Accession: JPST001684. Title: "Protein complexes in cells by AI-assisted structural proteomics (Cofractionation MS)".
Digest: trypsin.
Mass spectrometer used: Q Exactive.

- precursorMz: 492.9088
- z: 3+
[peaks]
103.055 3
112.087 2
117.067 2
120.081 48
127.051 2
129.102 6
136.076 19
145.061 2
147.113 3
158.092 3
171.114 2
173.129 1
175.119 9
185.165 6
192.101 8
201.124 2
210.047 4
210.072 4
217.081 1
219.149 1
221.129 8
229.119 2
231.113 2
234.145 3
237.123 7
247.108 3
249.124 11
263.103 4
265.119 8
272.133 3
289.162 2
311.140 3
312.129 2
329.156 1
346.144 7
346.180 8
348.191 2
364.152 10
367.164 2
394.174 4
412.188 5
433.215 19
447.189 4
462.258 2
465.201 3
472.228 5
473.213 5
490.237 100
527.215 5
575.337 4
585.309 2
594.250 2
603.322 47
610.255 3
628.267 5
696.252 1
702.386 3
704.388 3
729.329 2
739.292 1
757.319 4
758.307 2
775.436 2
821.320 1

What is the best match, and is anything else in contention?
  YTFDTFVIGSGNR (very strong)

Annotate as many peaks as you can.
y1 (175.119), y2 (289.162), y3 (346.180), y4 (433.215), y5 (490.237), y6 (603.322), y7 (702.386), b2 (265.119), b3 (412.188), b4 (527.215), b5 (628.267), y1-NH3 (158.092), y2-NH3 (272.133), y3-NH3 (329.156), y5-H2O (472.228), y5-NH3 (473.213), y6-H2O (585.309), b2-H2O (247.108), b3-H2O (394.174), b5-H2O (610.255), b6-H2O (757.319), a2 (237.123), int GS-CO (117.067), int GS-H2O (127.051), int GS (145.061), int IG (171.114), int DT (217.081), int TF-CO (221.129), int TF-H2O (231.113), int TF (249.124), int FD (263.103), int TFV (348.191), int TFD (364.152), int TFDT (465.201), immonium R-NH3 (112.087), immonium F (120.081), immonium Y (136.076)

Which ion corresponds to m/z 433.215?
The signal at m/z 433.215 is annotated y4: the last 4 residues (SGNR), charge 1+.